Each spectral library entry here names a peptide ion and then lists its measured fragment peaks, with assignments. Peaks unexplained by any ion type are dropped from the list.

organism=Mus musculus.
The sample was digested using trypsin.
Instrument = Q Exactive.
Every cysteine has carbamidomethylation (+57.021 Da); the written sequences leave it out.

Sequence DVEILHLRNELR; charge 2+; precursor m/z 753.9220
m/z 102.0552 intensité 25 immonium E
m/z 110.0715 intensité 32 immonium H
m/z 112.0870 intensité 12 immonium R-NH3
m/z 175.1188 intensité 77 y1
m/z 187.1074 intensité 32 a2
m/z 288.2023 intensité 100 y2
m/z 344.1451 intensité 50 b3
m/z 457.2313 intensité 19 b4
m/z 460.7580 intensité 10 y7-NH3 2+
m/z 531.2902 intensité 13 y4
m/z 582.3536 intensité 46 y9 2+
m/z 670.3637 intensité 11 y5-NH3
m/z 696.4096 intensité 97 y11 2+
m/z 744.9120 intensité 12 p-H2O 2+
m/z 745.4109 intensité 95 p-NH3 2+
m/z 920.5114 intensité 30 y7-NH3
m/z 1191.6475 intensité 13 a10
m/z 1219.6396 intensité 47 b10
m/z 1332.7175 intensité 15 b11
Conf.: near certain

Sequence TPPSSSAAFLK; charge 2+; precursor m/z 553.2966
m/z 120.0807 intensité 16 immonium F
m/z 129.1022 intensité 27 y1-H2O
m/z 130.0859 intensité 12 y1-NH3
m/z 131.0812 intensité 1 internal SA-CO
m/z 147.0760 intensité 5 internal SS-CO
m/z 147.1125 intensité 23 y1
m/z 157.0610 intensité 2 internal SS-H2O
m/z 157.0969 intensité 5 internal PS-CO
m/z 159.0760 intensité 1 internal SA
m/z 167.0813 intensité 1 internal PS-H2O
m/z 171.1125 intensité 100 a2
m/z 175.0705 intensité 2 internal SS
m/z 181.0971 intensité 4 b2-H2O
m/z 185.0912 intensité 5 internal PS
m/z 195.1130 intensité 2 internal PP
m/z 199.1075 intensité 35 b2
m/z 260.1958 intensité 10 y2
m/z 278.1500 intensité 4 b3-H2O
m/z 290.1503 intensité 2 internal AAF
m/z 296.1604 intensité 2 b3
m/z 317.1439 intensité 2 internal SSAA
m/z 377.1809 intensité 1 internal SAAF
m/z 407.2662 intensité 8 y3
m/z 430.1912 intensité 1 internal PSSSA
m/z 454.2480 intensité 25 y9 2+
m/z 478.3015 intensité 4 y4
m/z 501.2294 intensité 8 internal PSSSAA
m/z 502.7730 intensité 55 y10 2+
m/z 636.3704 intensité 2 y6
m/z 723.4001 intensité 8 y7
m/z 810.4313 intensité 16 y8
m/z 889.4722 intensité 2 y9-H2O
m/z 907.4880 intensité 81 y9
Conf.: near certain

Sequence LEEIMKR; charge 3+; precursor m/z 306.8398
m/z 102.0553 intensité 23 immonium E
m/z 104.0531 intensité 23 immonium M
m/z 112.0868 intensité 7 immonium R-NH3
m/z 158.0920 intensité 5 y1-NH3
m/z 175.1188 intensité 68 y1
m/z 209.1168 intensité 2 y3-NH3 2+
m/z 215.1387 intensité 25 a2
m/z 217.6296 intensité 8 y3 2+
m/z 231.0972 intensité 30 internal EE-CO
m/z 241.0814 intensité 16 internal EE-H2O
m/z 243.1326 intensité 6 b2
m/z 259.0921 intensité 23 internal EE
m/z 260.1420 intensité 2 internal MK
m/z 274.1728 intensité 19 y4 2+
m/z 286.1868 intensité 7 y2-NH3
m/z 303.2135 intensité 52 y2
m/z 329.6883 intensité 35 y5-H2O 2+
m/z 338.6937 intensité 9 y5 2+
m/z 354.1653 intensité 11 b3-H2O
m/z 372.1754 intensité 5 b3
m/z 394.2097 intensité 79 y6-H2O 2+
m/z 403.2157 intensité 14 y6 2+
m/z 417.2265 intensité 8 y3-NH3
m/z 434.2538 intensité 100 y3
m/z 547.3378 intensité 56 y4
m/z 676.3810 intensité 10 y5
Conf.: near certain

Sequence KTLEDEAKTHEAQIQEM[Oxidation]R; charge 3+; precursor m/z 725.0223
m/z 101.0715 intensité 13 immonium Q
m/z 101.1077 intensité 21 a1
m/z 102.0551 intensité 10 immonium E
m/z 110.0716 intensité 30 immonium H
m/z 175.1188 intensité 39 y1
m/z 212.1393 intensité 22 b2-H2O
m/z 213.1230 intensité 19 b2-NH3
m/z 230.1498 intensité 31 b2
m/z 258.1560 intensité 27 y2-CH4SO
m/z 322.1538 intensité 24 y2
m/z 515.2555 intensité 16 y4-CH4SO
m/z 577.2972 intensité 18 b10 2+
m/z 579.2614 intensité 39 y4
m/z 587.2997 intensité 11 b5
m/z 628.3375 intensité 25 y5-CH4SO
m/z 629.7954 intensité 13 y10 2+
m/z 632.8095 intensité 10 b11-H2O 2+
m/z 641.8169 intensité 30 b11 2+
m/z 668.3302 intensité 11 b12-H2O 2+
m/z 677.3350 intensité 21 b12 2+
m/z 682.3219 intensité 13 y17 3+
m/z 692.3443 intensité 28 y5
m/z 703.6904 intensité 100 p-CH4SO 3+
m/z 716.3475 intensité 9 b6
m/z 719.0180 intensité 23 p-H2O 3+
m/z 719.3506 intensité 47 p-NH3 3+
m/z 729.3550 intensité 12 y12 2+
m/z 732.8559 intensité 11 b13-NH3 2+
m/z 741.3682 intensité 21 b13 2+
m/z 756.3995 intensité 19 y6-CH4SO
m/z 787.3846 intensité 17 b7
m/z 793.8810 intensité 17 y13 2+
m/z 819.4001 intensité 25 y14-CH4SO 2+
m/z 820.4011 intensité 29 y6
m/z 827.4391 intensité 43 y7-CH4SO
m/z 842.8842 intensité 9 y14-NH3 2+
m/z 851.3956 intensité 28 y14 2+
m/z 861.9324 intensité 11 b15 2+
m/z 883.9220 intensité 33 y15-CH4SO 2+
m/z 891.4331 intensité 44 y7
m/z 915.9188 intensité 30 y15 2+
m/z 940.4635 intensité 56 y16-CH4SO 2+
m/z 956.4765 intensité 38 y8-CH4SO
m/z 972.4610 intensité 57 y16 2+
m/z 990.9854 intensité 65 b17-H2O 2+
m/z 1013.9713 intensité 12 y17-H2O 2+
m/z 1020.4733 intensité 35 y8
m/z 1022.9810 intensité 48 y17 2+
m/z 1093.5439 intensité 18 y9-CH4SO
m/z 1157.5317 intensité 17 y9
m/z 1194.5824 intensité 17 y10-CH4SO
m/z 1258.5869 intensité 11 y10
Conf.: near certain

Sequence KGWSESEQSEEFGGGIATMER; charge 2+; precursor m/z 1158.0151
m/z 101.1079 intensité 9 a1
m/z 157.1087 intensité 3 y1-H2O
m/z 159.0911 intensité 18 immonium W
m/z 171.1128 intensité 3 internal GI
m/z 175.1189 intensité 65 y1
m/z 186.1239 intensité 8 b2
m/z 244.1077 intensité 8 internal GW
m/z 287.1343 intensité 3 y2-NH3
m/z 304.1582 intensité 16 y2
m/z 331.1405 intensité 7 internal GWS
m/z 344.2083 intensité 9 a3
m/z 345.1398 intensité 3 internal SEQ
m/z 354.1930 intensité 5 b3-H2O
m/z 372.2029 intensité 40 b3
m/z 418.1755 intensité 3 y3-NH3
m/z 435.2028 intensité 22 y3
m/z 441.2256 intensité 11 b4-H2O
m/z 459.2359 intensité 15 b4
m/z 519.2278 intensité 4 y4-NH3
m/z 536.2504 intensité 27 y4
m/z 560.2857 intensité 9 a5
m/z 570.2684 intensité 17 b5-H2O
m/z 588.2756 intensité 34 b5
m/z 607.2859 intensité 47 y5
m/z 657.3006 intensité 7 b6-H2O
m/z 675.3074 intensité 15 b6
m/z 720.3738 intensité 9 y6
m/z 760.3514 intensité 3 y7-NH3
m/z 777.3907 intensité 24 y7
m/z 786.3448 intensité 10 b7-H2O
m/z 804.3474 intensité 31 b7
m/z 834.4158 intensité 30 y8
m/z 874.3974 intensité 3 y9-NH3
m/z 891.4364 intensité 81 y9
m/z 914.3904 intensité 3 b8-H2O
m/z 915.3874 intensité 3 b8-NH3
m/z 932.4167 intensité 25 b8
m/z 1001.4316 intensité 3 b9-H2O
m/z 1019.4470 intensité 12 b9
m/z 1038.5022 intensité 64 y10
m/z 1084.9670 intensité 4 y20-H2O 2+
m/z 1093.9730 intensité 4 y20 2+
m/z 1130.4780 intensité 3 b10-H2O
m/z 1148.5001 intensité 16 b10
m/z 1149.0177 intensité 61 p-H2O 2+
m/z 1149.5093 intensité 100 p-NH3 2+
m/z 1167.5460 intensité 40 y11
m/z 1277.5253 intensité 24 b11
m/z 1279.5607 intensité 3 y12-NH3
m/z 1296.5828 intensité 32 y12
m/z 1383.6168 intensité 65 y13
m/z 1424.6063 intensité 16 b12
m/z 1481.6471 intensité 3 b13
m/z 1493.6744 intensité 7 y14-H2O
m/z 1494.6693 intensité 16 y14-NH3
m/z 1511.6704 intensité 43 y14
m/z 1538.6333 intensité 4 b14
m/z 1595.6855 intensité 4 b15
m/z 1623.7156 intensité 4 y15-NH3
m/z 1640.7120 intensité 24 y15
m/z 1708.7594 intensité 11 b16
m/z 1727.7622 intensité 55 y16
m/z 1779.7979 intensité 5 b17
m/z 1838.7909 intensité 4 y17-H2O
m/z 1839.7520 intensité 3 y17-NH3
m/z 1856.7876 intensité 21 y17
m/z 1925.8308 intensité 3 y18-H2O
m/z 1943.8325 intensité 36 y18
m/z 2140.8992 intensité 4 b20
m/z 2186.9460 intensité 13 y20
Conf.: near certain